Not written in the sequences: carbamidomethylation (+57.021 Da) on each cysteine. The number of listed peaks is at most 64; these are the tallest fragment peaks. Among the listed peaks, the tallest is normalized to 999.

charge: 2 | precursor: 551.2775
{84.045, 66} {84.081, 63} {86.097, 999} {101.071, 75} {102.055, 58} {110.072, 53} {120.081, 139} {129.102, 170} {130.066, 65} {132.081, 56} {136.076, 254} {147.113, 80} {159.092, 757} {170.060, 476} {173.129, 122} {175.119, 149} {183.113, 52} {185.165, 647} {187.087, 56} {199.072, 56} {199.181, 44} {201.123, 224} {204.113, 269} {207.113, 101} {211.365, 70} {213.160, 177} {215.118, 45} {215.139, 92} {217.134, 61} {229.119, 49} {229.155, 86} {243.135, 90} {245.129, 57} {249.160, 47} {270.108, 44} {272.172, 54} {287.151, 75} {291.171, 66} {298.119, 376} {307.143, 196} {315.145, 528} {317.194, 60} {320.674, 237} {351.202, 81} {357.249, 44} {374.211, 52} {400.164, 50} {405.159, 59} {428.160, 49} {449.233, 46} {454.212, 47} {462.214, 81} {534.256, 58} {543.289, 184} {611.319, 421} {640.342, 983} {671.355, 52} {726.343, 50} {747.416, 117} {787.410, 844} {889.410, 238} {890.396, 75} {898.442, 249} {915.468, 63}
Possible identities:
* WQFPPEAAR (99%)
Modified residues: none; Share of listed intensity explained: 45%; Bond coverage: 6 of 8; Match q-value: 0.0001; From protein: D-alanine--D-alanine ligase (ddl, P73632); Residues: 77-85; Protein's organism: Synechocystis sp.; Neutral mass: 1100.540 Da
Fragment annotation: 175.119 = y(1), 317.194 = y(3), 543.289 = y(5), 640.342 = y(6), 320.674 = y(6)²⁺, 787.410 = y(7), 915.468 = y(8), 315.145 = b(2), 462.214 = b(3), 898.442 = y(8)-NH3, 449.233 = y(8)-H2O²⁺, 298.119 = b(2)-NH3, 287.151 = a(2), 217.134 = internal FP-CO, 245.129 = internal FP, 84.045 = imm(E-H2O), 101.071 = imm(Q), 102.055 = imm(E), 120.081 = imm(F), 159.092 = imm(W)
Another precursor seems to contribute: VIYDPYGFK (2+), giving 147.113 = y(1), 213.160 = b(2), 351.202 = y(3), 611.319 = y(5), 726.343 = y(6), 889.410 = y(7)

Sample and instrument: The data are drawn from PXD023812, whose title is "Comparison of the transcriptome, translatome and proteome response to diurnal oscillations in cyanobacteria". The sample comes from Synechocystis sp. PCC 6803 substr. GT-I. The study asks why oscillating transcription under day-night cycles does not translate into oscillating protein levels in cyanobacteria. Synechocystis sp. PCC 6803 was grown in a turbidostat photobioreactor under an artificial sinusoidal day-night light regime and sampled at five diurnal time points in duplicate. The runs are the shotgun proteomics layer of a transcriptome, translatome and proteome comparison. Recorded for this sample: strain: PCC 6803 substrain GT-I; material: cells; medium: BG-11; setting: turbidostat photobioreactor, artificial day-night light regime, 7% CO2. Digestion of the proteins employed trypsin. Run on Q Exactive HF, fragmented with HCD.